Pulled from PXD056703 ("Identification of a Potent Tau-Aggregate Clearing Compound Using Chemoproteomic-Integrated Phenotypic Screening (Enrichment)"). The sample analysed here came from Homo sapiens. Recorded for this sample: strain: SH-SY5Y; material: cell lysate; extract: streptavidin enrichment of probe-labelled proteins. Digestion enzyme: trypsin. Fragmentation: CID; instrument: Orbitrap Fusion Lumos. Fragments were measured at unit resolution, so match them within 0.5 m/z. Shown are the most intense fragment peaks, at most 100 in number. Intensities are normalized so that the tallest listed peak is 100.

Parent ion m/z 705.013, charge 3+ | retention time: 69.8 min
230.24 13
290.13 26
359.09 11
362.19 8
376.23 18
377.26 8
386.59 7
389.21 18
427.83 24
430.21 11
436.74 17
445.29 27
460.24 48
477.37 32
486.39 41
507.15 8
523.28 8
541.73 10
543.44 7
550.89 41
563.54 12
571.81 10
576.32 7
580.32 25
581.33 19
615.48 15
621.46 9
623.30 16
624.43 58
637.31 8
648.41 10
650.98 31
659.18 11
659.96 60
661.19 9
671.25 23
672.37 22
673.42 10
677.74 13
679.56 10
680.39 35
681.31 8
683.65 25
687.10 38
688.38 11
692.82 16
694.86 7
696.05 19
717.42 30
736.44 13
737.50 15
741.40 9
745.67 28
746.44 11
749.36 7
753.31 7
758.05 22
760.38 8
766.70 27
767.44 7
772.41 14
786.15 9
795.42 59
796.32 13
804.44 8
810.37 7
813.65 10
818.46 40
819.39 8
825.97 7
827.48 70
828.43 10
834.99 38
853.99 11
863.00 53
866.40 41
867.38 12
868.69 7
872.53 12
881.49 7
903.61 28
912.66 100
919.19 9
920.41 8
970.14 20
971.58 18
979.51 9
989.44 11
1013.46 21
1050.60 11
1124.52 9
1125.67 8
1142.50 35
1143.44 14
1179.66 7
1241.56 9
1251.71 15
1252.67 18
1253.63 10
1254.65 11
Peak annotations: 290.13 y(2); 389.21 y(3); 460.24 y(4); 623.30 y(5); 680.39 y(6); 795.42 y(7); 866.40 y(8); 507.15 y(9)(2+); 1142.50 y(10); 571.81 y(10)(2+); 1241.56 y(11); 621.46 y(11)(2+); 687.10 y(12)(2+); 758.05 y(14)(2+); 834.99 y(16)(2+); 445.29 b(2); 741.40 b(6); 872.53 b(7); 436.74 b(7)(2+); 971.58 b(8); 486.39 b(8)(2+); 550.89 b(9)(2+); 624.43 b(10)(2+); 659.96 b(11)(2+); 717.42 b(12)(2+); 827.48 b(14)(2+); 863.00 b(15)(2+); 912.66 b(16)(2+); 970.14 b(17)(2+); 825.97 y(16)-18(2+); 615.48 b(10)-18(2+); 650.98 b(11)-18(2+); 818.46 b(14)-18(2+); 853.99 b(15)-18(2+); 903.61 b(16)-18(2+); 1013.46 y(9) or y(17)(2+); 681.31 y(6) M+1; 796.32 y(7) M+1; 867.38 y(8) M+1; 1143.44 y(10) M+1
What it could be: {"SK[TMT6plex]PGAAMVEM[Oxidation]ADGYAVDR": "99%"}
Modified residues: a TMT 6/10/11-plex tag on K2 and oxidation on M10 | Molecular formula: C86[13C]4H146N23[15N]O30S2 | Calculated mass: 2112.0183 Da | Bonds covered: 14 of 17 | Protein match: Heterogeneous nuclear ribonucleoprotein L (HNRNPL, P14866) | Precursor neutral mass: 2112.017 Da | Order not fixed by the main ion series: S1-K2, P3-G4